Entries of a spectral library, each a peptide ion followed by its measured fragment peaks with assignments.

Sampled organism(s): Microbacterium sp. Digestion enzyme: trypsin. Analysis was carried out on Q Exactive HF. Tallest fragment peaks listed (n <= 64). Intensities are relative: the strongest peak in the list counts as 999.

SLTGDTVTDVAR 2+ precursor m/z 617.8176
86.097 292 imm(L/I)
136.076 57
173.128 999 a2
201.123 569 b2
274.104 79 TGD internal
302.487 73
345.226 102 y3
383.854 59
561.301 294 y5
660.372 88 y6
761.413 251 y7
876.442 98 y8
933.466 398 y9
961.491 67
1034.503 479 y10
Confidence: 0.99